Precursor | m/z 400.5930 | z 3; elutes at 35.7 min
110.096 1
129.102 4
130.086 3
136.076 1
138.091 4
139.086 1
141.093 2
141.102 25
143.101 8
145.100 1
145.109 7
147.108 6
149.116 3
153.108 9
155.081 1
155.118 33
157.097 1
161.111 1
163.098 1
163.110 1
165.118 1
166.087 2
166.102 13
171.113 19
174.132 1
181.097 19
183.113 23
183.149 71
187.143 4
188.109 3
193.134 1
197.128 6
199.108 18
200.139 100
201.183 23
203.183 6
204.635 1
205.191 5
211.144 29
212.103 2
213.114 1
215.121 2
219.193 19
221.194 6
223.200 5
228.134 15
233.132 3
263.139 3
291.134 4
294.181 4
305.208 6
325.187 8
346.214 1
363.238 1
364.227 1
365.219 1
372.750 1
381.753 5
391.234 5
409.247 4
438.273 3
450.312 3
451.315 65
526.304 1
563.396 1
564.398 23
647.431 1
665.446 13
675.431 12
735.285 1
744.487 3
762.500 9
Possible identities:
- NIPIPTLK(+304.21): 0.99
Modified residues: an iTRAQ 8-plex tag on K8
Molecular formula: C49[13C]7H98N13[15N]O14
Theoretical neutral mass: 1198.7592 Da
Precursor error: -1.7 ppm
Bonds covered: 6 of 7
Observed mass: 1198.757 Da
Residues the ladder does not order: N1-I2
Labelled peaks: 200.14 = a2 | 228.13 = b2 | 325.19 = b3 | 372.75 = y4-H2O++ | 381.75 = y4++ | 438.27 = b4 | 451.32 = y1 | 564.40 = y2 | 647.43 = y3-H2O | 665.45 = y3 | 744.49 = y4-H2O | 762.50 = y4

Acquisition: Protease: trypsin. Instrument: Q Exactive.